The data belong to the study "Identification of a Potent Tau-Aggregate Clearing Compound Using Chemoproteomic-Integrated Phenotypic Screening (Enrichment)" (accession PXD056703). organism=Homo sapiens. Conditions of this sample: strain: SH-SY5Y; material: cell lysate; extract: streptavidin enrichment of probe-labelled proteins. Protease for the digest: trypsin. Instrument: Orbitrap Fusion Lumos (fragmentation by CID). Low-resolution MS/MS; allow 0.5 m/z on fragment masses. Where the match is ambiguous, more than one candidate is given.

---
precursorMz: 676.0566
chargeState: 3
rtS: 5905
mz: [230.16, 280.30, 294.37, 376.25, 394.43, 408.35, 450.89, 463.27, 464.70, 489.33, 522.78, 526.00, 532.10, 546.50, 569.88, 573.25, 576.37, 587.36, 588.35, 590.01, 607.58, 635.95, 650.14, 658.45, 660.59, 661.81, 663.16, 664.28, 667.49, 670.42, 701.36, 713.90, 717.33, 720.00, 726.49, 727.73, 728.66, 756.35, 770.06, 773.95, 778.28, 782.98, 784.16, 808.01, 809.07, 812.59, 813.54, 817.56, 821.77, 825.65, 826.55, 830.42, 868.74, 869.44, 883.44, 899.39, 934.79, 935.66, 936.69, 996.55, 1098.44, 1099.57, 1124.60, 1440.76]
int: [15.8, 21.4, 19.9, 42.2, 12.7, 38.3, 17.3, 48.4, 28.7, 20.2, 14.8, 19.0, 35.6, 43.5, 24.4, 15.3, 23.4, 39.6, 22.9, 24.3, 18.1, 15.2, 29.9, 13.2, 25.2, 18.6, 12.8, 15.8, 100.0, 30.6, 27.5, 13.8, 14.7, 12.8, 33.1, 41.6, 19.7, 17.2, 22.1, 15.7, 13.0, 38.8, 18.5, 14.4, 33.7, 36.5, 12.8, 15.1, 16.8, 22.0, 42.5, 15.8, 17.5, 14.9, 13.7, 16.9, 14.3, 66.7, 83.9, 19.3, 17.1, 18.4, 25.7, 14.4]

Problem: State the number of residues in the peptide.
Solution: The peptide is 13 residues long.

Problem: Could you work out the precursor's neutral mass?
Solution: The calculation (m/z − 1.00728) × 3 returns 2025.148 Da.

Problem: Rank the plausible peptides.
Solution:
- (tmt)-K(tmt)PMLYSFQTSLPR: 99%

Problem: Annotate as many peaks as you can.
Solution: 573.25 [y5], 701.36 [y6], 935.66 [y8], 1098.44 [y9], 587.36 [b1], 294.37 [b1 2+], 408.35 [b3 2+], 464.70 [b4 2+], 546.50 [b5 2+], 590.01 [b6 2+], 727.73 [b8 2+], 778.28 [b9 2+], 821.77 [b10 2+], 667.49 [b2-NH3], 812.59 [b10-H2O 2+], 670.42 [prec-H2O 3+]

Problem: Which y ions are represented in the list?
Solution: y5, y6, y8 and y9.

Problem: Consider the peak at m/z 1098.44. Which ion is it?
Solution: That's y9 at m/z 1098.44, in other words the last 9 residues (YSFQTSLPR), charge 1+.